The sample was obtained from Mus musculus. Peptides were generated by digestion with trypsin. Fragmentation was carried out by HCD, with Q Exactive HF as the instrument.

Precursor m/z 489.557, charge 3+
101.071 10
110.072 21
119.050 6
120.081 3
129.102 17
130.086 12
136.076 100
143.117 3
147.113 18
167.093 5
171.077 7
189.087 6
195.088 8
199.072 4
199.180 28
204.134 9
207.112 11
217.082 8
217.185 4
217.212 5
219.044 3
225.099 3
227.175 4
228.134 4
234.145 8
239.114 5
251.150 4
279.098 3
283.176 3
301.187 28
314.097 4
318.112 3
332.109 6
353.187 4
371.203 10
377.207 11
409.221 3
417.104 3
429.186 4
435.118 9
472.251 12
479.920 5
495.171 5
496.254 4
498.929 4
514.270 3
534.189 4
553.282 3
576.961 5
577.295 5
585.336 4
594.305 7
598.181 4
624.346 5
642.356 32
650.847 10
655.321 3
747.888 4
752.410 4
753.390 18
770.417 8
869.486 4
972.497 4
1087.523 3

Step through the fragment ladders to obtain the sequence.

The precursor is at m/z 489.557, its charge is 3+, and its neutral mass is 1465.649 Da.

y series, reading in from the C-terminus, initial value water plus a proton (19.018):
y1 147.113: +128.095 = K
y2 234.145: +87.032 = S
y3 371.203: +137.058 = H
y4 472.251: +101.048 = T
y5 585.336: +113.085 = L/I
y6 642.356: +57.020 = G
y7 770.417: +128.061 = Q
y8 869.486: +99.069 = V
y9 972.497: +103.011 = C
y10 1087.523: +115.026 = D
MH+ minus the last y ion: 379.13 = an open gap

b ions, from the N-terminus, starting at a proton (1.007):
b2 279.098: +278.091 = a gap that may be D + Y, or F + M, or M + M(+15.99) (this step gives no order)
b4 495.171: +216.073 = a gap that may be D + T, or E + S (this step gives no order)
b5 598.181: +103.010 = C

b 279.098 plus y 1087.523 differs from the neutral mass plus two protons by 101.04 = T

From these steps alone: [278.091]TDCVQGLTHSK. I and L are not distinguished.

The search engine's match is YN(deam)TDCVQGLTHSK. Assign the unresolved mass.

278.091 Da is YN(deam), whose residues add up to 278.090.
The whole peptide comes to 1465.651 Da, against 1465.649 measured.

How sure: near certain, 98%
Labelled peaks: 136.076 immonium Y, 642.356 y6, 110.072 immonium H, 753.390 y7-NH3, 147.113 y1, 129.102 y1-H2O, 472.251 y4, 130.086 y1-NH3, 101.071 immonium Q, 371.203 y3, 435.118 int(N(deam)TDC), 217.082 int(N(deam)T), 234.145 y2, 770.417 y7, 332.109 int(N(deam)TD), 189.087 int(N(deam)T-CO), 624.346 y6-H2O, 495.171 b4, 239.114 int(TH), 972.497 y9, 314.097 int(N(deam)TD-H2O), 752.410 y7-H2O, 598.181 b5, 228.134 int(VQ), 869.486 y8, 199.072 int(N(deam)T-H2O), 585.336 y5, 279.098 b2, 1087.523 y10, 225.099 int(HS), 219.044 int(DC), 318.112 int(DCV), 409.221 int(GLTH)